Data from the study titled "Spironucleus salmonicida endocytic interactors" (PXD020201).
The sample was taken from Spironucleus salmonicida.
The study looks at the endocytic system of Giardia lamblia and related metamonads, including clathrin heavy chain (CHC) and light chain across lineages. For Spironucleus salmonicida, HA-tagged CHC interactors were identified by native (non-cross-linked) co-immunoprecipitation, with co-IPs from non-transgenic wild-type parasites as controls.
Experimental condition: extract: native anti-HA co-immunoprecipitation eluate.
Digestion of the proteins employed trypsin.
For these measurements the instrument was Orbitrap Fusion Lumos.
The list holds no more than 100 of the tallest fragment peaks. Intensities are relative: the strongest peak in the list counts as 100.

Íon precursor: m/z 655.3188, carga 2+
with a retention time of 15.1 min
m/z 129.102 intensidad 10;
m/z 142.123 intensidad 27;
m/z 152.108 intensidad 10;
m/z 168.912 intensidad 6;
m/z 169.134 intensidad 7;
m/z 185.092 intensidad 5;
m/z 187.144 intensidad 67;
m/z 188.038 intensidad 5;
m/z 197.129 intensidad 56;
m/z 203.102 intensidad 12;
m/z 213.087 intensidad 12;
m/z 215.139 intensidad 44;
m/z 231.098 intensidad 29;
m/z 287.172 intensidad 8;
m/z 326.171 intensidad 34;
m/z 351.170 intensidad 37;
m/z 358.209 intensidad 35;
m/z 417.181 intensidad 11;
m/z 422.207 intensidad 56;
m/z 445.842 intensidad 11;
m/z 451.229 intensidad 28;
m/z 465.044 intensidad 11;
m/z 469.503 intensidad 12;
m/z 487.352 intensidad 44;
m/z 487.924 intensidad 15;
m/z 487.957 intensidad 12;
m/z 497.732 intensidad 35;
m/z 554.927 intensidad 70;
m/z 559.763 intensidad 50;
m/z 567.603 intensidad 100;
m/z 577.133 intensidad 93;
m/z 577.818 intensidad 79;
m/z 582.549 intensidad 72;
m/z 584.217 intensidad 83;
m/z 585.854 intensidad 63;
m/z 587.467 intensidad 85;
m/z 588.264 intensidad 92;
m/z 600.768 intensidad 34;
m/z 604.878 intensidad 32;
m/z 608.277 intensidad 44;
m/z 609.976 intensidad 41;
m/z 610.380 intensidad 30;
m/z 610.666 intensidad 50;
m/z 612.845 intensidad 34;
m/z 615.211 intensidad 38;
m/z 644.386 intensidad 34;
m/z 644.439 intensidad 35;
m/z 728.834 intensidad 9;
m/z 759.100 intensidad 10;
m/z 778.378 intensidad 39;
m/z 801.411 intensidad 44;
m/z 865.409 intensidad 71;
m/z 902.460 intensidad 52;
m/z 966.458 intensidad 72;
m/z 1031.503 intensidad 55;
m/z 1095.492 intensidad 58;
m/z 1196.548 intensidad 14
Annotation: 966.458: y9 | 865.409: y8 | 187.144: a2 | 1095.492: y10 | 197.129: b2-18 | 422.207: y4 | 1031.503: y10-64 | 902.460: y9-64 | 215.139: b2 | 801.411: y8-64 | 778.378: y7 | 351.170: y3 | 358.209: y4-64 | 326.171: b3-18 | 1196.548: y11 | 129.102: y1-18 | 287.172: y3-64
Assignment: LTETSEQVAGM(+15.99)K 0.99
Modified residues: oxidation on M11
Theoretical neutral mass: 1308.6231 Da
Bonds covered: 7 of 11
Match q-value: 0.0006
From protein: Dynein heavy chain (SS50377_18281, V6LE55)
Neutral mass: 1308.623 Da
Residues the ladder does not order: E6-V8, G10-K12